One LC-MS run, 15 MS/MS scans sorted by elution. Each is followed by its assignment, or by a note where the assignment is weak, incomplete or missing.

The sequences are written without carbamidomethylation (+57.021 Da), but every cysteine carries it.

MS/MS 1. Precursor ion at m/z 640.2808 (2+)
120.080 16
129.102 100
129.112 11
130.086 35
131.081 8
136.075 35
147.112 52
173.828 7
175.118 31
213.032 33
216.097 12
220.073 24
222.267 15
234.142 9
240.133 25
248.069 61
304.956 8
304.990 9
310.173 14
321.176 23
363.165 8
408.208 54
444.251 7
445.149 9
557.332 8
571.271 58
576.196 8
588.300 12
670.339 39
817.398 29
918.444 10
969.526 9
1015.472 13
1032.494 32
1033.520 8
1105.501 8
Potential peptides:
- SCNTFVYSSSK | 99%
Bond coverage: 9 of 10; Taxon: Mus musculus; Peptide ends: one end was not made by the enzyme
Marked peaks: y(1)-H2O = 129.102; b(2) = 248.069; y(5) = 571.271; y(4) = 408.208; y(1) = 147.112; y(6) = 670.339; imm. Y = 136.075; y(1)-NH3 = 130.086; y(9) = 1032.494; y(7) = 817.398; a(2) = 220.073; y(3) = 321.176; imm. F = 120.080; y(9)-NH3 = 1015.472; internal NT = 216.097; y(8) = 918.444; y(2) = 234.142; b(4)-H2O = 445.149; internal NTF = 363.165

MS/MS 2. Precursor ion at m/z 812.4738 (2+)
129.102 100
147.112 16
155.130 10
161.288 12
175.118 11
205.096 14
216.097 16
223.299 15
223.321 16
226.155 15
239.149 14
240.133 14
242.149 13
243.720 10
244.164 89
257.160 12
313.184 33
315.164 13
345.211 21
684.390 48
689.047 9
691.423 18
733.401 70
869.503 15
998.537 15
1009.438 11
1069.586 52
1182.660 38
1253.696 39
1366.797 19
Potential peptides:
- KQLALAEGKPIETPK selected as M+1 | 99%
Bond coverage: 10 of 14; Taxon: Mus musculus
Marked peaks: y(1)-H2O = 129.102; y(2) = 244.164; y(10) = 1069.586; y(6) = 684.390; y(12) = 1253.696; y(11) = 1182.660; internal QLA = 313.184; y(3) = 345.211; y(13) = 1366.797; y(1) = 147.112; y(9) = 998.537; y(8) = 869.503; y(2)-H2O = 226.155; b(2)-H2O = 239.149; b(2)-NH3 = 240.133; internal EGK = 315.164; internal QL = 242.149; b(2) = 257.160

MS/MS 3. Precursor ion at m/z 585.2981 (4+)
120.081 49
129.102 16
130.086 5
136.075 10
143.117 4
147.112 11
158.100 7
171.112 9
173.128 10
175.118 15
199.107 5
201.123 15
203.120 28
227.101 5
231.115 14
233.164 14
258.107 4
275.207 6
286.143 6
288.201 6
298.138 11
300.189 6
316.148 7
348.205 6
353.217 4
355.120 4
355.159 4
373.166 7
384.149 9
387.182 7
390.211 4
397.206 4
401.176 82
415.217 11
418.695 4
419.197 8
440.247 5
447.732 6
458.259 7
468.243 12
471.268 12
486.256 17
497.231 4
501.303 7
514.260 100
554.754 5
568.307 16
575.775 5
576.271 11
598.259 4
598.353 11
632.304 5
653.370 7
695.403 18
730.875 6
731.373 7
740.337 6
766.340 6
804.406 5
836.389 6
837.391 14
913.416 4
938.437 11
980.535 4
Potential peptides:
- FIQENVFSAANHN[Deamidated]GLPPPEKK | 85%
Bond coverage: 9 of 20; Taxon: Mus musculus
Marked peaks: imm. F = 120.081; y(6) = 695.403; y(1)-H2O = 129.102; a(2) = 233.164; y(1) = 147.112; y(5) = 598.353; y(4) = 501.303; b(6) = 731.373; y(2) = 275.207; y(14)²⁺ = 730.875; y(6)²⁺ = 348.205; y(1)-NH3 = 130.086; y(15)²⁺ = 804.406; b(5) = 632.304; y(9) = 980.535

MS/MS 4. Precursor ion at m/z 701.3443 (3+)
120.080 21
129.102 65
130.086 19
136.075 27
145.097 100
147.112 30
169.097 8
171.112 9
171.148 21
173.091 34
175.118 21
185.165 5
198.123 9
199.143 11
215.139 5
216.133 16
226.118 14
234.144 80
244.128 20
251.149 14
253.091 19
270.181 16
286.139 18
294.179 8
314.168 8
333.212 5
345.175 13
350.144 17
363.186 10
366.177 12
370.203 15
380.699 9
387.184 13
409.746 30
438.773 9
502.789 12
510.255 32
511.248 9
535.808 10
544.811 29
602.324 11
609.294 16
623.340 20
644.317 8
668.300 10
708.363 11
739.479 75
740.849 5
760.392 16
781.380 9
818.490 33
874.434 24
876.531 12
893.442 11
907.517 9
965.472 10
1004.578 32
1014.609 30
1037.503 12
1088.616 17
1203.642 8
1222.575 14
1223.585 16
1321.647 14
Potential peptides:
- TAN[Deamidated]KDHLVNAYNHLFESK | 90%
Bond coverage: 12 of 17; Taxon: Mus musculus
Marked peaks: a(2) = 145.097; y(2) = 234.144; y(1)-H2O = 129.102; b(2) = 173.091; y(4) = 510.255; y(1) = 147.112; imm. Y = 136.075; y(7) = 874.434; imm. F = 120.080; y(5) = 623.340; internal N[Deamidated]K = 244.128; internal DH = 253.091; y(1)-NH3 = 130.086; y(6) = 760.392; y(2)-H2O = 216.133; y(10) M+1 = 1223.585; internal HL = 251.149; y(11) = 1321.647; y(10) = 1222.575; y(3)-H2O = 345.175; internal DHL = 366.177; y(8) = 1037.503; b(6) = 668.300; y(16)²⁺ = 965.472; y(3) = 363.186; y(6)²⁺ = 380.699; b(7) = 781.380

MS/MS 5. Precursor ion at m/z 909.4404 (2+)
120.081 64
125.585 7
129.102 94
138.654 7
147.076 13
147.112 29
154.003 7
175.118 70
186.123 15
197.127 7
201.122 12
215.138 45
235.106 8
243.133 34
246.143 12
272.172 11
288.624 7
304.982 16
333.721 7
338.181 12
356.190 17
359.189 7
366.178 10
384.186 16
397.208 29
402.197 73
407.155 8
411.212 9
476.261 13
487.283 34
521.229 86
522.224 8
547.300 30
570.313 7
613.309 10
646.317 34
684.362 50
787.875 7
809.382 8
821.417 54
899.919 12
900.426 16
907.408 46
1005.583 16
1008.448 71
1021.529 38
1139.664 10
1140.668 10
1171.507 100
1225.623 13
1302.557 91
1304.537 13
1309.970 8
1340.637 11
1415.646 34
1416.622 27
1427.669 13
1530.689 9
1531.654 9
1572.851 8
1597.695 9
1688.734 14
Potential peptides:
- ELFSDGFSIHHAGMLR selected as M+1 | 99%
Bond coverage: 10 of 15; Taxon: Mus musculus
Marked peaks: y(1) = 175.118; imm. F = 120.081; y(7) = 821.417; y(6) = 684.362; a(2) = 215.138; y(9) = 1021.529; b(2) = 243.133; y(5) = 547.300; p-NH3²⁺ = 900.426; y(13) = 1427.669; y(4) = 476.261; y(11) = 1225.623; internal SIH = 338.181; p-H2O²⁺ = 899.919; y(12) = 1340.637; y(11)²⁺ = 613.309; internal FSDG = 407.155; y(14)²⁺ = 787.875

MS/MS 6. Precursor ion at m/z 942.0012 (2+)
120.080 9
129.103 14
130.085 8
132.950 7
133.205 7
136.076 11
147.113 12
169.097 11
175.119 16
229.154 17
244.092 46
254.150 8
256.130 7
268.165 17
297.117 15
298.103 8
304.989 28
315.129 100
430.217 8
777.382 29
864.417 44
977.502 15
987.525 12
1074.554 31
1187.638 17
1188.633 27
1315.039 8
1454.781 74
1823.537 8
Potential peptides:
- QDALPAVLSASSPQQLTR selected as M+1 | 90%
Bond coverage: 6 of 17; Taxon: Mus musculus
Marked peaks: b(3) = 315.129; b(2) = 244.092; y(10) = 1074.554; y(11) M+1 = 1188.633; y(11) = 1187.638; internal PAV = 268.165; y(1) = 175.119; b(3)-H2O = 297.117; y(9) = 987.525; internal PA = 169.097; b(3)-NH3 = 298.103

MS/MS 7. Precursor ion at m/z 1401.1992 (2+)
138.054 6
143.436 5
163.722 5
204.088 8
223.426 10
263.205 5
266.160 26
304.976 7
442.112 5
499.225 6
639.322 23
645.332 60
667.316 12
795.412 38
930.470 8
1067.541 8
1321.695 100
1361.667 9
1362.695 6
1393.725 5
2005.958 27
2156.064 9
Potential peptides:
- IETWHKPDLGTLENVHGLDPNTWK selected as M+1 | 60%
Marked peaks: y(5) = 645.332; b(6) = 795.412; a(5) = 639.322; b(5) = 667.316; b(19) = 2156.064; y(8) = 930.470; internal PNTW = 499.225

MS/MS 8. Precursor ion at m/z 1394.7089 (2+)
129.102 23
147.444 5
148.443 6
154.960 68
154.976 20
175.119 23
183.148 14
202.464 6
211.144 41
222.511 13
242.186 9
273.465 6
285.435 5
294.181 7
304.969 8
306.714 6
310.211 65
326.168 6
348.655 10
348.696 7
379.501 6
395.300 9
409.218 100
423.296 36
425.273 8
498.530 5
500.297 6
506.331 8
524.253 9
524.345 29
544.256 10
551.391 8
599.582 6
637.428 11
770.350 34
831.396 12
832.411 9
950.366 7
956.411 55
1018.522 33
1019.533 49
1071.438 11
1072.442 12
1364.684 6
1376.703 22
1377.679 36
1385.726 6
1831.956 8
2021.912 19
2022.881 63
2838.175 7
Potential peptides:
- LTPLVLKPFGNSVSVYN[Deamidated]GEPEHMEK selected as M+2 | 90%
Bond coverage: 8 of 24; Taxon: Mus musculus
Marked peaks: y(8) = 956.411; y(6) = 770.350; b(5) = 524.345; y(1)-H2O = 129.102; y(18) = 2021.912; y(9) M+1 = 1072.442; y(9) = 1071.438; b(6) = 637.428; y(4) = 544.256; b(5)-H2O = 506.331; b(4) = 425.273; b(3)-H2O = 294.181

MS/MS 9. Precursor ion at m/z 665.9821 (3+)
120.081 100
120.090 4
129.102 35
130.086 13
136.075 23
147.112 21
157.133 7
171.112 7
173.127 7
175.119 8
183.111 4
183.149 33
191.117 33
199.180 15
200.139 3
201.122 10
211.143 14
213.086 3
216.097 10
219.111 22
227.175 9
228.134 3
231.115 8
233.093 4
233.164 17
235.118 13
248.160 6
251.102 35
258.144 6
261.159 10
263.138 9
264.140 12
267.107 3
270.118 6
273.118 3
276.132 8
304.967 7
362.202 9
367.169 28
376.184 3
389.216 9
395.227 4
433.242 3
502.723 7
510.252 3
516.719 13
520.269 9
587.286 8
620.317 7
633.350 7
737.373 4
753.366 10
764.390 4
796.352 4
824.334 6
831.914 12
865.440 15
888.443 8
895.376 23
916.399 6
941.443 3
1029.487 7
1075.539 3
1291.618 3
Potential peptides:
- DYPLPDVAHVTMLSASQK with an aluminium ion in place of three protons (+23.958 Da) (unlocalised) | 90%
Taxon: Mus musculus
Marked peaks: a(2) = 251.102; y(1)-H2O = 129.102; b(8) = 895.376; imm. Y = 136.075; y(1) = 147.112; y(8) = 865.440; b(9)²⁺ = 516.719; y(1)-NH3 = 130.086; y(3) = 362.202; y(5) = 520.269; y(6) = 633.350; y(2)-NH3 = 258.144; b(7) = 824.334; y(7) = 764.390; y(4) = 433.242

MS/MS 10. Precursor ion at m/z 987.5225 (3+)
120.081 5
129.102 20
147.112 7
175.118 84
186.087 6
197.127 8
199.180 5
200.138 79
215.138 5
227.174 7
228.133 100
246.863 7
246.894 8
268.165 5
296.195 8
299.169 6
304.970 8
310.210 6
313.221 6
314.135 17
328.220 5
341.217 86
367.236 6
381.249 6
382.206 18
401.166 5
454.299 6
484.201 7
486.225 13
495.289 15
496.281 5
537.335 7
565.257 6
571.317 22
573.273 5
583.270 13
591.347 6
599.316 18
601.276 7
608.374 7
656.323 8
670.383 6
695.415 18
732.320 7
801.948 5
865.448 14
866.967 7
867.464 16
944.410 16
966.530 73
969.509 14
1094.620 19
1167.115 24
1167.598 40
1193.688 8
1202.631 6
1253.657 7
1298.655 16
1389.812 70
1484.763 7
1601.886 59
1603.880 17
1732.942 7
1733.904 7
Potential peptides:
- NILLTAPESSTVMPDPVVKPAQVPEVAR selected as M+2 | 90%
Bond coverage: 14 of 27; Taxon: Mus musculus
Marked peaks: b(2) = 228.133; b(3) = 341.217; y(1) = 175.118; a(2) = 200.138; y(9) = 966.530; y(13) = 1389.812; y(15) = 1601.886; y(22)²⁺ = 1167.115; y(5) = 571.317; y(10) = 1094.620; y(13)²⁺ = 695.415; internal PES = 314.135; y(16)²⁺ M+1 = 867.464; internal PV = 197.127; internal PVV = 296.195; y(11) = 1193.688; internal PESSTV = 601.276; internal IL = 227.174; y(16) = 1732.942; b(6)-H2O = 608.374; y(16)²⁺ = 866.967; b(5)-H2O = 537.335; internal LLT-H2O = 310.210; b(4) = 454.299; y(23)²⁺ = 1202.631; a(3) = 313.221; y(6) = 670.383; internal AQV = 299.169; internal IL-CO = 199.180; internal PESS = 401.166; internal LLT = 328.220; internal LT = 215.138

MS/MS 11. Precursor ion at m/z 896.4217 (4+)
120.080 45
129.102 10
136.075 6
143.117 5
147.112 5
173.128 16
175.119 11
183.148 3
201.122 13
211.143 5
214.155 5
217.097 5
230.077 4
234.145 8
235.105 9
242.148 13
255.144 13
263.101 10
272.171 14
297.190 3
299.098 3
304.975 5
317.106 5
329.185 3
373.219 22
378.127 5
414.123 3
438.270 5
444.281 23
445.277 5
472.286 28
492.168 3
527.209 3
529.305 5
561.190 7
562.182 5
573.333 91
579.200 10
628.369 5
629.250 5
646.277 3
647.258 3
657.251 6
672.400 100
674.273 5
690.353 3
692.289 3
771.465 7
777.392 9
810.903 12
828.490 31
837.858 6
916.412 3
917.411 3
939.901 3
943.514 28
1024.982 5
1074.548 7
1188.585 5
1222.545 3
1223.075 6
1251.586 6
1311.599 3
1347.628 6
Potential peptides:
- FDDNSIQLFGPGIQ[Deamidated]PHHCDLTNMDGVVTVTPR selected as M+1 | 85%
Bond coverage: 19 of 31; Taxon: Mus musculus
Marked peaks: y(6) = 672.400; y(5) = 573.333; imm. F = 120.080; y(8) = 828.490; y(4) = 472.286; y(9) = 943.514; y(3) = 373.219; internal SI-CO = 173.128; y(2) = 272.171; internal IQ = 242.148; internal SI = 201.122; y(2)-NH3 = 255.144; y(1) = 175.119; b(5) = 579.200; b(2) = 263.101; a(2) = 235.105; y(10) = 1074.548; b(5)-H2O = 561.190; y(7) = 771.465; y(23)²⁺ = 1251.586; y(22)²⁺ = 1223.075; b(3) = 378.127; b(5)-NH3 = 562.182; internal DNS = 317.106; y(11) = 1188.585; internal IQ-CO = 214.155; b(6)-H2O = 674.273; y(18)²⁺ = 1024.982; internal DN = 230.077; b(4) = 492.168; internal DNS-H2O = 299.098; b(8)-NH3 M+1 = 917.411; b(6) = 692.289; b(8)-NH3 = 916.412

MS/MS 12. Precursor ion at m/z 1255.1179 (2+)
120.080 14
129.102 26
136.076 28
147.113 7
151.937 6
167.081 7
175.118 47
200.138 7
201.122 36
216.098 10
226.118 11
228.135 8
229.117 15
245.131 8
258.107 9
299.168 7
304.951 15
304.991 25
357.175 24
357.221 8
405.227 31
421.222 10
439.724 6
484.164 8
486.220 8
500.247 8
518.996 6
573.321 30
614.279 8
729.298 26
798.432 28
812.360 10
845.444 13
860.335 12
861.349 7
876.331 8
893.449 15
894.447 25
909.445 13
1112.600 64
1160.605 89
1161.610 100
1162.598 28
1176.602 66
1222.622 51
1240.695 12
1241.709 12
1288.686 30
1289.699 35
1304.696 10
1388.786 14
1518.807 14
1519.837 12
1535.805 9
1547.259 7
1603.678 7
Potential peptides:
- DIQEGADM[Oxidation]LMVKPGLPYLDMVR selected as M+2 | 90%
- DIQEGADMLM[Oxidation]VKPGLPYLDMVR selected as M+2 | 5%
The peaks do not settle the modification site.
Bond coverage: 12 of 21; Taxon: Mus musculus
Marked peaks for the first candidate: y(10) M+1 = 1161.610; y(10) = 1160.605; y(1) = 175.118; a(2) = 201.122; y(11) M+1 = 1289.699; y(3) = 405.227; y(11) = 1288.686; imm. Y = 136.076; b(7) = 729.298; y(7) M+1 = 894.447; b(3) = 357.175; b(2) = 229.117; y(7) = 893.449; y(13) = 1518.807; internal EGA = 258.107; b(4) = 486.220; b(6) = 614.279; b(8) = 876.331

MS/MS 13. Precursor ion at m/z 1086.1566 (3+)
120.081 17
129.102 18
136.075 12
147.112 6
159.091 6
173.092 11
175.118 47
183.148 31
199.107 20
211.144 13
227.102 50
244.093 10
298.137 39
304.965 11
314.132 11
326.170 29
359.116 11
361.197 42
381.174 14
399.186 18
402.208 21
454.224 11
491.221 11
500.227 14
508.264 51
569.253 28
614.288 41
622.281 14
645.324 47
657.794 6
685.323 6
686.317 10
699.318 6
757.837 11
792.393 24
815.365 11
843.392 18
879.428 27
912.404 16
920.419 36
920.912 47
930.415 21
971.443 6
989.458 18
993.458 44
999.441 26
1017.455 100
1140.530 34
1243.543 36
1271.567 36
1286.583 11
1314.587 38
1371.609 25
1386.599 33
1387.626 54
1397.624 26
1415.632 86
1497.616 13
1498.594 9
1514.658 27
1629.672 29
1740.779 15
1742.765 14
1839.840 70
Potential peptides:
- SASRPDAGTSSPEATPLDQDMFNSFHFWR selected as M+2 | 99%
Bond coverage: 22 of 28; Taxon: Mus musculus
Marked peaks: b(11) = 1017.455; b(15) = 1415.632; y(14) = 1839.840; y(3) = 508.264; internal PE = 227.102; y(14)²⁺ M+1 = 920.912; y(4) = 645.324; y(1) = 175.118; y(7) = 993.458; y(2) = 361.197; b(6) = 614.288; internal PEA = 298.137; b(14) = 1314.587; b(13) = 1243.543; y(9) = 1271.567; y(14)²⁺ = 920.419; y(8) = 1140.530; y(10) = 1386.599; internal PL-CO = 183.148; y(12) = 1629.672; internal PLD = 326.170; internal PLDQD = 569.253; y(6) = 879.428; y(11) = 1514.658; b(11)-H2O = 999.441; b(15)-H2O = 1397.624; y(5) = 792.393; b(4) = 402.208; b(10) = 930.415; internal TP = 199.107; b(9) = 843.392; a(11) = 989.458; internal PEAT = 399.186; imm. F = 120.081; b(10)-H2O = 912.404; b(18) = 1740.779; b(13)²⁺ = 622.281; b(11)-H2O²⁺ = 500.227; y(13) = 1742.765; y(11)-NH3 = 1497.616; internal PL = 211.144; internal PLDQ = 454.224; internal SPE = 314.132; internal AT = 173.092; internal DQD = 359.116; y(11)²⁺ = 757.837; a(14) = 1286.583; internal DQ = 244.093; b(14)²⁺ = 657.794; b(7) = 685.323; imm. W = 159.091; b(15)-H2O²⁺ = 699.318

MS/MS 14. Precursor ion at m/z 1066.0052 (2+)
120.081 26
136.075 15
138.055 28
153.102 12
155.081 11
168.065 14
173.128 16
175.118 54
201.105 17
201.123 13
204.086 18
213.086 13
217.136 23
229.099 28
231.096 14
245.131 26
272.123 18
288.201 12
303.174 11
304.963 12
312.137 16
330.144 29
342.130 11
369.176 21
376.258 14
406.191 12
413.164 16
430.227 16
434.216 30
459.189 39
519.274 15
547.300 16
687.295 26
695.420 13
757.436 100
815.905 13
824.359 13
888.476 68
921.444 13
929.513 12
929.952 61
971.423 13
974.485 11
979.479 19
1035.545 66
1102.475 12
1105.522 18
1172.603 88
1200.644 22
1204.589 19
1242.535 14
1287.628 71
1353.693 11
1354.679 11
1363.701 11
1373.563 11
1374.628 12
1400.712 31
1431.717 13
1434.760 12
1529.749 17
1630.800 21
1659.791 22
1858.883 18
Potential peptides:
- GDVPMTEIDHFMPLLMQR selected as M+1 | 99%
Bond coverage: 15 of 17; Taxon: Mus musculus
Marked peaks: y(6) = 757.436; y(9) = 1172.603; y(10) = 1287.628; y(7) = 888.476; y(8) = 1035.545; y(15)²⁺ = 929.952; y(1) = 175.118; internal PMTE = 459.189; y(11) = 1400.712; y(3) = 434.216; internal PMT = 330.144; internal PM = 229.099; internal LM = 245.131; b(12)²⁺ = 687.295; imm. F = 120.081; internal LM-CO = 217.136; y(13) = 1630.800; b(4) = 369.176; y(16)²⁺ = 979.479; b(3) = 272.123; y(15) = 1858.883; y(12) = 1529.749; internal PM-CO = 201.105; internal PMT-H2O = 312.137; y(4) = 547.300; b(11) = 1242.535; internal TE = 231.096; y(15)-NH3²⁺ = 921.444; internal TE-H2O = 213.086; y(13)²⁺ = 815.905; y(2) = 303.174

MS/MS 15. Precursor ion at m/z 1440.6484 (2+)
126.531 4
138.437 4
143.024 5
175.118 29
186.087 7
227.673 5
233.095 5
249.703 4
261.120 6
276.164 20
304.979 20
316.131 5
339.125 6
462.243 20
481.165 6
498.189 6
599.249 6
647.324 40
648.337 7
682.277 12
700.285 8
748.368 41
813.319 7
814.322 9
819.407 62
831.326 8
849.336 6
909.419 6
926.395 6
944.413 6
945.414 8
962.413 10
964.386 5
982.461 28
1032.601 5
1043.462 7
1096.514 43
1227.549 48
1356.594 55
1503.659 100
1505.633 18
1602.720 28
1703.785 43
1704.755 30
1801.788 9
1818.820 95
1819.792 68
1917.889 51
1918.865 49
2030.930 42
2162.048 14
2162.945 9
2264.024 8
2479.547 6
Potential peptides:
- ADGQGSTTMLVDTVFEMNYATGQWTR selected as M+1 | 99%
Bond coverage: 16 of 25; Taxon: Mus musculus
Marked peaks: y(12) = 1503.659; y(15) = 1818.820; y(7) = 819.407; y(11) = 1356.594; y(16) = 1917.889; y(10) = 1227.549; y(9) = 1096.514; y(14) = 1703.785; y(17) = 2030.930; y(6) = 748.368; y(5) = 647.324; y(1) = 175.118; y(8) = 982.461; y(13) = 1602.720; y(2) = 276.164; y(3) = 462.243; b(10) = 962.413; y(15)-NH3 = 1801.788; b(10)-NH3 = 945.414; b(9)-H2O = 831.326; b(8)-H2O = 700.285; internal GQ = 186.087; b(11)-H2O = 1043.462; b(7)-H2O = 599.249; b(9) = 849.336; b(10)-H2O = 944.413; b(6)-H2O = 498.189; internal TM = 233.095

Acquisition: The sample was prepared from Mus musculus. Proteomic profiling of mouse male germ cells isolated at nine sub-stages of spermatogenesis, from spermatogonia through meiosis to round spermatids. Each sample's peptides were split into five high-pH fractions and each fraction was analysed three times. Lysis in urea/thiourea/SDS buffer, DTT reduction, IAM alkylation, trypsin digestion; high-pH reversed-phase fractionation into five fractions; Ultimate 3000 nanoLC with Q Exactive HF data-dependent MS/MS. Sample conditions: material: male germ cells; fraction: fraction 3. The digestion used trypsin. Spectra from Q Exactive HF, fragmentation method HCD.